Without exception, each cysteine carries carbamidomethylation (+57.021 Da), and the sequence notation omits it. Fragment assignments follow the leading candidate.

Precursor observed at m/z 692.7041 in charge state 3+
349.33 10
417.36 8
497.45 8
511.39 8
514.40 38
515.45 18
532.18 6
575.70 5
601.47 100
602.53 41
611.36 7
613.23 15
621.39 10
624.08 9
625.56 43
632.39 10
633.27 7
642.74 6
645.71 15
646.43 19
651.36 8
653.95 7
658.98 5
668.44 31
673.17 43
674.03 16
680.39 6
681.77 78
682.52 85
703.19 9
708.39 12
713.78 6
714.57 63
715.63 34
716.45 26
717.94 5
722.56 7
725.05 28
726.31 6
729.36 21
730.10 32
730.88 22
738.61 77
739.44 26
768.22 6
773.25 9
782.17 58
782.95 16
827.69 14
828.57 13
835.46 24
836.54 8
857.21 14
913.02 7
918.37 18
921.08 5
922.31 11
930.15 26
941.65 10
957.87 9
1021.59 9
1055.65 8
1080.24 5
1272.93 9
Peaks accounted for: {"417.36": "y(4)", "497.45": "y(5)-NH3", "511.39": "b(10)^2+", "514.40": "y(5)", "515.45": "y(5) isotope", "601.47": "y(6)", "602.53": "y(6) isotope", "621.39": "y(11)^2+", "625.56": "b(12)^2+", "651.36": "b(7)", "673.17": "b(13)-H2O^2+", "681.77": "b(13)^2+", "713.78": "y(13)^2+", "714.57": "y(7)", "715.63": "y(7) isotope", "722.56": "b(8)", "738.61": "b(14)^2+", "773.25": "b(15)-H2O^2+", "782.17": "b(15)^2+", "827.69": "y(8)", "835.46": "b(9)", "836.54": "b(9) isotope", "857.21": "b(17)-H2O^2+", "921.08": "b(18)-H2O^2+", "930.15": "b(18)^2+", "941.65": "y(9)", "1021.59": "b(10)", "1055.65": "y(10)"}
Hits: {"SHQAAGVALWNNLISPAQAK": 0.99}
PTMs: none
Molecular formula: C92H146N28O27
Share of listed intensity explained: 59%
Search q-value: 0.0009
Order taken from the database: S1-V7, A17-Q18, A19-K20

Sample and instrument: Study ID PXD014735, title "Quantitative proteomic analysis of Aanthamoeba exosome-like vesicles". Source organism: Acanthamoeba castellanii. Sample details: strain: ATCC 30010; material: extracellular vesicles from culture supernatant; medium: PYG medium (proteose peptone yeast extract glucose); extract: exosome-like vesicle protein, trypsin digest, desalted. Proteolysis: trypsin. MS2 spectra: CID, acquired on LTQ Orbitrap. Expect fragment mass errors of up to 0.5 m/z.